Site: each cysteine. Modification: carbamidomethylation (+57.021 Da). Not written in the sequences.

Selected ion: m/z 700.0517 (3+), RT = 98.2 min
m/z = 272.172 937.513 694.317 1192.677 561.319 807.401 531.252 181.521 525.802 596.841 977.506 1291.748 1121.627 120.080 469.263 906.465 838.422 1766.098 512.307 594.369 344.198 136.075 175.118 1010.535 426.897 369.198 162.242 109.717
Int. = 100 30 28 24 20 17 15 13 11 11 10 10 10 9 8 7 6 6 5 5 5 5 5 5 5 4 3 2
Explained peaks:
  175.118 y1
  272.172 y2
  531.252 y5
  694.317 y6
  807.401 y7
  906.465 y8
  977.506 y9
  594.369 b5
  937.513 b8
  469.263 b8²⁺
  525.802 b9²⁺
  1121.627 b10
  561.319 b10²⁺
  1192.677 b11
  596.841 b11²⁺
  1291.748 b12
  120.080 b2-NH3²⁺
  136.075 Y immonium
Top hit: VRPIQLDDIAAVLYGSDPR
Match probability: 99%
PTMs: none | Formula: C93H152N26O29 | Bond coverage: 10 of 18 | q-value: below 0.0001 | Organism: Toxoplasma gondii | Order taken from the database: V1-Q5, L6-D8, G15-D17

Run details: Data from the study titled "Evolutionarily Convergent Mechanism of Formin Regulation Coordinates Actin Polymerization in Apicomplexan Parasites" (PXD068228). Organism of origin: Toxoplasma gondii ME49. The sample: strain: ME49; extract: in-gel tryptic digest. Cleavage enzyme: trypsin. Instrument for these spectra: Orbitrap Eclipse.